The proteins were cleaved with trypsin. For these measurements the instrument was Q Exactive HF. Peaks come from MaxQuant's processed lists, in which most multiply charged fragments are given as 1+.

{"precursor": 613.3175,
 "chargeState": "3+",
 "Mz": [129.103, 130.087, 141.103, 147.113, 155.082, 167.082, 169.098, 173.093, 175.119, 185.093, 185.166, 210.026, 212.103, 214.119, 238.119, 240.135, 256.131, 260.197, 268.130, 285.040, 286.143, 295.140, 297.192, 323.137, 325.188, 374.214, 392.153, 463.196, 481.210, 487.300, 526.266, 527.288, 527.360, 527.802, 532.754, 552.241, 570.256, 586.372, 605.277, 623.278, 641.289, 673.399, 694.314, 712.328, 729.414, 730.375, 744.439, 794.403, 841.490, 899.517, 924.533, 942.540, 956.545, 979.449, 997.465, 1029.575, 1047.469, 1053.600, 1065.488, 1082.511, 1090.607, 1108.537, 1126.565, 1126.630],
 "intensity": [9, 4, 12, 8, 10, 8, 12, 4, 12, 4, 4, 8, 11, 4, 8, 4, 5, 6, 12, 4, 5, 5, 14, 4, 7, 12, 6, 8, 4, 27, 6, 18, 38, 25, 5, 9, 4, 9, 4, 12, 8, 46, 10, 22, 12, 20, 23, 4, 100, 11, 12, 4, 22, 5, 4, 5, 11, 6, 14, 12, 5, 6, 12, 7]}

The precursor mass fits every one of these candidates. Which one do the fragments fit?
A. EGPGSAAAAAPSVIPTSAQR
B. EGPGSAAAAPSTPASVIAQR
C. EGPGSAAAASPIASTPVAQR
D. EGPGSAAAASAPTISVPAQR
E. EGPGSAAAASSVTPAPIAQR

Candidate B.

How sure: very strong, 99%
What each peak is: 841.490: y8, 673.399: y6, 487.300: y4, 744.439: y7, 712.328: b9, 623.278: b8-H2O, 374.214: y3, 268.130: PST-H2O internal, 169.098: AP internal, 175.119: y1, 141.103: AP-CO internal, 924.533: y9-H2O, 212.103: GPG internal, 694.314: b9-H2O, 155.082: GP internal, 552.241: b7-H2O, 586.372: y5, 641.289: b8, 167.082: PS-H2O internal, 1126.630: y11, 256.131: a3, 1029.575: y10, 979.449: b12-H2O, 286.143: PST internal, 214.119: AAA internal, 942.540: y9, 570.256: b7, 323.137: b4-H2O, 240.135: AAP internal, 997.465: b12, 481.210: b6-H2O, 185.093: PS internal